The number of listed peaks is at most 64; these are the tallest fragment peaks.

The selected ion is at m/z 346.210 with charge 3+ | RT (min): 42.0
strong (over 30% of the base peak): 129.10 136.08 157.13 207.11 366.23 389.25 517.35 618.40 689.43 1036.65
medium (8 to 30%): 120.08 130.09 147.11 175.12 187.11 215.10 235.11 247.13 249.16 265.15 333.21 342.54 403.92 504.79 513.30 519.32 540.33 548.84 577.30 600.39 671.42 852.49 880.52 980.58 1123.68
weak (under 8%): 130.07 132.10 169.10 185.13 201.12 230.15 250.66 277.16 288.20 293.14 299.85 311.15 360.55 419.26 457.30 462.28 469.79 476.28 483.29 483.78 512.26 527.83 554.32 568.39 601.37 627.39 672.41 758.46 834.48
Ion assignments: 175.12 -> y1 +R, 288.20 -> y2 +L, 389.25 -> y3 +T, 517.35 -> y4 +K, 618.40 -> y5 +T, 689.43 -> y6 +A, 852.49 -> y7 +Y, 483.29 -> y8^2+ +L, 185.13 -> b2 +AL, 250.66 -> y4-17^2+, 600.39 -> y5-18, 601.37 -> y5-17, 671.42 -> y6-18, 672.41 -> y6-17, 834.48 -> y7-18, 157.13 -> a2, 207.11 -> internal YA-28, 230.15 -> internal TK, 235.11 -> internal YA, 249.16 -> internal LY-28, 277.16 -> internal LY, 136.08 -> Imm-Y
Sequence: ALYATKTLR
Probability: 99%
Elemental formula: C47H81N13O13
Bond coverage: 8 of 8
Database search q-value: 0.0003
Species: Homo sapiens
Precursor neutral mass: 1035.608 Da

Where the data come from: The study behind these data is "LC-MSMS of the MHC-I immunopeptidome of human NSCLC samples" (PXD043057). Taxonomy: Homo sapiens. Conditions of this sample: material: lung tumor tissue; clinical group: non-small cell lung carcinoma; extract: MHC class I immunoprecipitation (W6/32), eluted peptides. There was no protease digestion in this experiment. The spectra were recorded on orbitrap.